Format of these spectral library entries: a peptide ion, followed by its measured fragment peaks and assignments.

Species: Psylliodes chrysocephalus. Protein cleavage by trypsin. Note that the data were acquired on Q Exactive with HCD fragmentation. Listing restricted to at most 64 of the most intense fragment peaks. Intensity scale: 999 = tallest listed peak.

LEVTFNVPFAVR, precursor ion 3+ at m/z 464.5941
102.056 / 11 <immonium E>
110.072 / 12
120.081 / 199 <immonium F>
129.102 / 35
130.086 / 14
136.075 / 12
143.118 / 11 <AV-CO internal>
147.113 / 17
160.075 / 12
171.113 / 10 <AV internal>
173.128 / 19 <VT-CO internal>
175.119 / 132 <y1>
183.112 / 11 <VT-H2O internal>
186.123 / 11
199.181 / 10
201.123 / 79 <VT internal>
215.139 / 75 <a2>
217.134 / 77 <PF-CO internal>
219.150 / 11
221.128 / 53 <TF-CO internal>
222.504 / 18
228.135 / 12
243.134 / 170 <b2>
245.128 / 44 <PF internal>
249.122 / 43 <TF internal>
257.161 / 11 <y2-NH3>
262.119 / 66 <FN internal>
295.140 / 16
295.176 / 419 <y5 2+>
295.214 / 14
305.117 / 17
312.153 / 16
316.165 / 85 <PFA internal>
328.197 / 14 <y3-NH3>
330.178 / 15
342.201 / 73 <b3>
345.224 / 137 <y3>
361.182 / 10
363.165 / 79 <TFN internal>
382.697 / 89
387.237 / 11
393.671 / 12
425.238 / 54 <b4-H2O>
443.250 / 81 <b4>
447.218 / 11
451.258 / 11
459.224 / 13
460.289 / 34
462.235 / 49 <VTFN internal>
491.248 / 16
492.220 / 13
492.293 / 237 <y4>
572.312 / 80 <b5-H2O>
587.285 / 12
589.346 / 999 <y5>
589.437 / 18
605.290 / 14
642.310 / 11
659.341 / 12
686.349 / 31 <b6-H2O>
687.335 / 33 <b6-NH3>
704.366 / 63 <b6>
802.448 / 12
1159.513 / 11
Assignment confidence: 0.99

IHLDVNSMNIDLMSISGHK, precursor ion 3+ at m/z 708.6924
166.061 / 119
169.097 / 81
173.128 / 187
183.113 / 536
183.149 / 353
200.139 / 77
201.124 / 228
211.144 / 173
229.118 / 105
233.165 / 556
234.124 / 90
242.186 / 236
244.166 / 98
251.150 / 312 <b2>
254.150 / 378
261.160 / 233
269.160 / 258
270.181 / 78
326.171 / 248
364.235 / 101 <b3>
368.229 / 175
390.204 / 202 <b7 2+>
428.226 / 196 <y4>
431.228 / 101
507.241 / 96
541.313 / 86 <y5>
572.287 / 288
572.789 / 999
578.331 / 97 <b5>
608.308 / 300
628.341 / 386 <y6>
655.336 / 136
681.347 / 122
686.329 / 94
692.375 / 142 <b6>
699.336 / 106
699.839 / 113
759.381 / 365 <y7>
761.392 / 160 <b7-H2O>
776.344 / 79
777.351 / 124
779.405 / 267 <b7>
816.909 / 107
817.407 / 361
866.941 / 77
872.466 / 207 <y8>
876.422 / 82
910.448 / 140 <b8>
922.464 / 81
927.489 / 98
931.460 / 131
933.433 / 242
934.434 / 415
952.474 / 144
987.492 / 514 <y9>
1023.508 / 83
1024.495 / 339 <b9>
1047.515 / 172
1100.575 / 129 <y10>
1143.565 / 92
1144.572 / 453
1214.614 / 160 <y11>
1215.612 / 204 <y11 iso1>
1252.593 / 128 <b11>
Assignment confidence: 0.99

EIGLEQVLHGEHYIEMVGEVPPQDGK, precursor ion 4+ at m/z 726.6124
201.123 / 34
204.087 / 40
204.134 / 54 <y2>
211.144 / 29
215.139 / 150 <a2>
225.123 / 23 <b2-H2O>
243.134 / 29 <b2>
244.165 / 37
286.139 / 41 <VGE internal>
319.160 / 36 <y3>
321.166 / 349 <y6 2+>
430.192 / 27 <y4-NH3>
438.198 / 115 <PPQD internal>
490.305 / 30
513.230 / 64
526.263 / 23 <y5-H2O>
544.273 / 229 <y5>
572.310 / 33
602.352 / 33
623.314 / 70 <y6-H2O>
626.840 / 25
631.321 / 54
632.306 / 33
641.326 / 999 <y6>
662.836 / 32 <b12-H2O 2+>
668.322 / 28
671.843 / 43 <b12 2+>
680.855 / 48
689.356 / 46
715.436 / 62
717.867 / 62
718.379 / 38
730.384 / 39
739.377 / 31
740.393 / 73 <y7>
744.369 / 53 <b13-H2O 2+>
753.373 / 122 <b13 2+>
800.902 / 44 <b14-H2O 2+>
809.918 / 59 <b14 2+>
818.897 / 44
851.448 / 28
852.459 / 39
854.924 / 31
856.445 / 22
865.432 / 249 <b15-H2O 2+>
868.430 / 24
869.433 / 29 <y8>
871.519 / 23
874.436 / 268 <b15 2+>
896.943 / 39
902.456 / 24
919.452 / 53
926.460 / 128 <y9>
930.956 / 101 <b16-H2O 2+>
939.961 / 130 <b16 2+>
961.479 / 31
980.490 / 37 <b17-H2O 2+>
989.494 / 88 <b17 2+>
1009.000 / 45 <b18-H2O 2+>
1018.000 / 80 <b18 2+>
1018.503 / 110 <b18 2+ iso1>
1068.519 / 27
1073.521 / 46 <b19-H2O 2+>
1082.523 / 99 <b19 2+>
Assignment confidence: 0.99

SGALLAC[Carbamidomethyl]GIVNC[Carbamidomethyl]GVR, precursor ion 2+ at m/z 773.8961
110.072 / 128
129.102 / 117
136.076 / 426
147.113 / 79
157.133 / 71 <AL-CO internal>
171.076 / 78
175.119 / 143 <y1>
185.128 / 77 <AL internal>
186.123 / 74
187.144 / 63
199.180 / 74 <LL-CO internal>
215.139 / 95
216.098 / 635 <b3>
227.102 / 67
227.175 / 106 <LL internal>
234.144 / 70
242.150 / 70 <GAL internal>
244.166 / 102
249.159 / 101
272.172 / 135
284.160 / 121
288.202 / 66
301.186 / 251 <a4>
308.172 / 106
310.212 / 101
311.172 / 103 <b4-H2O>
329.182 / 599 <b4>
331.208 / 64 <y3>
355.196 / 78
372.222 / 67
397.244 / 131
400.218 / 143
414.272 / 151 <a5>
424.256 / 94 <b5-H2O>
442.265 / 206 <b5>
468.281 / 61
485.304 / 61
495.293 / 74 <b6-H2O>
513.302 / 83 <b6>
517.747 / 75 <y9 2+>
536.283 / 75
605.293 / 223
635.350 / 87
660.333 / 74
680.412 / 261
704.353 / 343 <y6>
718.412 / 109
776.927 / 75
779.411 / 86
791.435 / 71
809.455 / 84
817.439 / 96 <y7>
874.455 / 519 <y8>
907.981 / 109
922.530 / 70
958.508 / 95
958.996 / 63
994.021 / 107
1002.539 / 62
1005.499 / 201
1023.582 / 102
1034.486 / 795 <y9>
1105.523 / 999 <y10>
1218.607 / 347 <y11>
Assignment confidence: 0.99

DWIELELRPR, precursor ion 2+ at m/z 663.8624
120.081 / 465
129.102 / 219
131.118 / 295
136.076 / 622
147.112 / 175
165.102 / 155
173.128 / 294
175.119 / 273 <y1>
197.128 / 135
201.123 / 144
214.155 / 171
215.139 / 124
217.099 / 113
219.113 / 579
225.123 / 254
233.165 / 273
242.150 / 999
243.130 / 95
247.075 / 105
261.159 / 339
267.116 / 746
271.181 / 95
272.172 / 253 <y2>
274.118 / 362 <a2>
284.103 / 95 <b2-H2O>
288.133 / 99
295.110 / 153
302.113 / 647 <b2>
308.105 / 118
326.170 / 103
332.197 / 207
346.142 / 97
355.234 / 96
359.239 / 93
392.244 / 170 <y6 2+>
410.137 / 624
415.196 / 118 <b3>
419.227 / 99
513.310 / 178 <y8 2+>
541.356 / 180 <y4>
544.240 / 118 <b4>
589.331 / 271
606.348 / 979 <y9 2+>
645.411 / 701
653.281 / 128
654.855 / 101 <precursor-H2O 2+>
655.352 / 197 <precursor-NH3 2+>
688.401 / 745
716.356 / 166
783.491 / 99
787.468 / 399
817.404 / 133
881.406 / 177
895.503 / 222 <y7-NH3>
912.525 / 194 <y7>
918.510 / 277
946.447 / 95
947.508 / 143
1008.579 / 103 <y8-NH3>
1033.534 / 834
1059.542 / 155
1065.538 / 120
1164.570 / 106
1289.622 / 153
Assignment confidence: 0.99